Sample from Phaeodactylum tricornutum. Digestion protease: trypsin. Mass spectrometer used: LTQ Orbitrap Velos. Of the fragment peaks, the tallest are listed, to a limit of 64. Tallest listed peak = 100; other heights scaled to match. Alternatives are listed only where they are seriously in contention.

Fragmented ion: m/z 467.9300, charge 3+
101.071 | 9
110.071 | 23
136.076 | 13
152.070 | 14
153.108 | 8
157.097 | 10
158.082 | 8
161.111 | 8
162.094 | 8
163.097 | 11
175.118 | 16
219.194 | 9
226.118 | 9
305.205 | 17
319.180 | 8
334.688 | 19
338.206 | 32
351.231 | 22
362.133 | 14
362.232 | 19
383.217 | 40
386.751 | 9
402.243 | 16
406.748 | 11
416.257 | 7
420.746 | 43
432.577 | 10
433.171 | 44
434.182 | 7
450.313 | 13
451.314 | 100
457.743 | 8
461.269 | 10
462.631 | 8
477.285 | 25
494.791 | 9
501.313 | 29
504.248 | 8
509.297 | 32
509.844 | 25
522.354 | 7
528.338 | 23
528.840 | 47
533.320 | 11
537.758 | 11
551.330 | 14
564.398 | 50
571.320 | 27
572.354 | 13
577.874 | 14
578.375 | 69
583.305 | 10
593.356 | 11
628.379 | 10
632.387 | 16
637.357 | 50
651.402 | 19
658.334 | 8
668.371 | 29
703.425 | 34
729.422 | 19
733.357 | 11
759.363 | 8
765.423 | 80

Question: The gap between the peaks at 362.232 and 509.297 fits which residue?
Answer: They sit 147.065 apart, and that matches phenylalanine (F) (residue mass 147.068).

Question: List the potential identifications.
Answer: [iTRAQ8plex]-GFQPPPAVER
Conf.: 99%

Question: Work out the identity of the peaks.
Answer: {"y1": 175.118, "y5": 571.320, "y6": 668.371, "y6++": 334.688, "y7": 765.423, "y7++": 383.217, "b1": 362.232, "b2": 509.297, "b3": 637.357, "immonium Q": 101.071}

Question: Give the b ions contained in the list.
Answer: b1, b2 and b3.